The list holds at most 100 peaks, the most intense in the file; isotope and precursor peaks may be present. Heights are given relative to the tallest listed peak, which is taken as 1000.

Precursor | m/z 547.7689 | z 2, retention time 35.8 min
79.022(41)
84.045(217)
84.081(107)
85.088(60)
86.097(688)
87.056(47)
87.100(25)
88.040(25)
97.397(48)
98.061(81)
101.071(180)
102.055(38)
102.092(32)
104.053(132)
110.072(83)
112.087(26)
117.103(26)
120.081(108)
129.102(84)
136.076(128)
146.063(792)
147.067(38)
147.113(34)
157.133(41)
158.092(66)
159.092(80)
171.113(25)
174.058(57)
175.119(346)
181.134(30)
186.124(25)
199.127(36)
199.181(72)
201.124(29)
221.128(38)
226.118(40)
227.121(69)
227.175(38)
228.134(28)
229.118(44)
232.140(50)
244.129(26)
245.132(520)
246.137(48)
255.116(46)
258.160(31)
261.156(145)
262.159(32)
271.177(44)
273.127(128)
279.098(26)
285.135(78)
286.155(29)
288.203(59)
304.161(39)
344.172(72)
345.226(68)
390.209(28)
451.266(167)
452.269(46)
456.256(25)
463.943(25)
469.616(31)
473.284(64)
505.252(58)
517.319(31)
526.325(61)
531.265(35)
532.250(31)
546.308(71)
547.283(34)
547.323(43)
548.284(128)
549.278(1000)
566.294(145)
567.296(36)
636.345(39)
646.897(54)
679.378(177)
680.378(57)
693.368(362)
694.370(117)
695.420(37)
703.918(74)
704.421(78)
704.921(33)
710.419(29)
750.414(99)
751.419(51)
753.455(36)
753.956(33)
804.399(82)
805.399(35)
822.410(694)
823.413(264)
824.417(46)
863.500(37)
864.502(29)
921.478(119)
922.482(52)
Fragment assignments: 84.045 is Imm-E-H2O | 86.097 is Imm-L/I | 87.100 is Imm-L/I M+1 | 101.071 is Imm-Q | 102.055 is Imm-E | 104.053 is Imm-M | 112.087 is Imm-R-NH3 | 136.076 is Imm-Y | 146.063 is a1 | 147.067 is a1 M+1 | 158.092 is y1-NH3 | 171.113 is internal GL | 174.058 is b1 | 175.119 is y1 | 201.124 is internal VE-CO | 229.118 is internal VE | 245.132 is a2 | 246.137 is a2 M+1 | 255.116 is b2-H2O | 271.177 is y2-NH3 | 273.127 is b2 | 288.203 is y2 | 345.226 is y3 | 456.256 is y4-NH3 | 473.284 is y4 | 636.345 is y5 | 693.368 is y6 | 694.370 is y6 M+1 | 804.399 is y7-H2O | 805.399 is y7-H2O M+1 | 822.410 is y7 | 823.413 is y7 M+1 | 824.417 is y7 M+2 | 921.478 is y8 | 922.482 is y8 M+1
Top hit: [+42.0106]-MVEGYQGLR
Confidence: 0.99
Other possibilities: none
Formula: C47H75N13O15S
Bond coverage: 8 of 8
Protein: Plectin (PLEC, Q15149)
Location: 308-316
Species: Homo sapiens
Stretches of unproven order: none

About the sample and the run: Species: Homo sapiens. Recorded for this sample: material: protein complex of calmodulin and plectin actin-binding domain; treatment: cross-linking with DSS (disuccinimidyl suberate); method: LC-MS/MS, Q Exactive. Cleavage enzyme: trypsin. Ion dissociation was performed by HCD.